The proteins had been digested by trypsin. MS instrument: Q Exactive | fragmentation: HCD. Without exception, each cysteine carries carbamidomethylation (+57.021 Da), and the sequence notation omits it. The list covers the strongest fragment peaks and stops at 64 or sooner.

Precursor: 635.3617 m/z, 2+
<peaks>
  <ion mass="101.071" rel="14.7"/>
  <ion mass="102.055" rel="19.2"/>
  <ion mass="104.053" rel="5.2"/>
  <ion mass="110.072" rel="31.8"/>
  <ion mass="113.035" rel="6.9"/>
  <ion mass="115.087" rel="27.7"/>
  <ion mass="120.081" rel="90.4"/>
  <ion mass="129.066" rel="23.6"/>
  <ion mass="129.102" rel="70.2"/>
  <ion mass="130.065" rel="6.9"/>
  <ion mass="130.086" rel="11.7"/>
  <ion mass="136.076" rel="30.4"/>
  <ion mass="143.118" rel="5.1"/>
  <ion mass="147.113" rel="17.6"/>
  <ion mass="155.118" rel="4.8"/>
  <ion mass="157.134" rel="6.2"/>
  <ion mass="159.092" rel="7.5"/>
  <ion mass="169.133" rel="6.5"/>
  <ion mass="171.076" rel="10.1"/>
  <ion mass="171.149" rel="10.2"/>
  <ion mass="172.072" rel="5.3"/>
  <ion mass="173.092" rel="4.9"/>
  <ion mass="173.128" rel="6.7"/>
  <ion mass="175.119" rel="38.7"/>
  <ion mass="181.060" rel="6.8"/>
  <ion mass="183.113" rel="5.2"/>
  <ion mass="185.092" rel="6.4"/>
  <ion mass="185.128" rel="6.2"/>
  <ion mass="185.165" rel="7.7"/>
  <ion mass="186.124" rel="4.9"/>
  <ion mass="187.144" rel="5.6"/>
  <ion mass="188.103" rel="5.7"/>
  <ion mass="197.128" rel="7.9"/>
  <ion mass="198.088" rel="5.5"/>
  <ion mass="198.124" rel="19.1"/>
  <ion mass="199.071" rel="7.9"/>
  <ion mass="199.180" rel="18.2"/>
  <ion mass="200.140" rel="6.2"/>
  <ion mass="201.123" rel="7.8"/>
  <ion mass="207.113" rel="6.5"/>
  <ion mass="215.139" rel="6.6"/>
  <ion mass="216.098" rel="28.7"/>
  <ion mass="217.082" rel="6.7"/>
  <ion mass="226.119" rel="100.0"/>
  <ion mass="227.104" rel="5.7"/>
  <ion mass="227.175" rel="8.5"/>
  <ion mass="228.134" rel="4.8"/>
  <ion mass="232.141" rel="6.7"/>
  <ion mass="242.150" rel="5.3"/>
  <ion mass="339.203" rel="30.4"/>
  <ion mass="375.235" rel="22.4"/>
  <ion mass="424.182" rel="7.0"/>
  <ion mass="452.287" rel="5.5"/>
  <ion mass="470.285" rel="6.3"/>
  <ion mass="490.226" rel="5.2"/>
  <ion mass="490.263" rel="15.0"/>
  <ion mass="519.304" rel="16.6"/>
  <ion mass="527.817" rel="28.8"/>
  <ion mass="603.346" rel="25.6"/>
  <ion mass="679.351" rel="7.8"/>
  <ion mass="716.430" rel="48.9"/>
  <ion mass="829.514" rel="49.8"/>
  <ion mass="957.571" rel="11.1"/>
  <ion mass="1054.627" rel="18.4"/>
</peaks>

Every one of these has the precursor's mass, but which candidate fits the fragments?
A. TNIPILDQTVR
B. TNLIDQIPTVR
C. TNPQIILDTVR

Selected: C, TNPQIILDTVR. b and y ions that find a matching peak: 5 for A, 5 for B and 10 for C.

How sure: secure, 99%
Peaks accounted for: 829.514 [y7], 716.430 [y6], 175.119 [y1], 339.203 [internal PQI], 527.817 [y9 2+], 216.098 [b2], 603.346 [y5], 375.235 [y3], 1054.627 [y9], 519.304 [y9-NH3 2+], 490.263 [y4], 101.071 [imm(Q)], 957.571 [y8], 199.071 [b2-NH3], 424.182 [b4-NH3], 470.285 [y8-H2O 2+], 188.103 [a2], 452.287 [internal PQII], 198.088 [b2-H2O]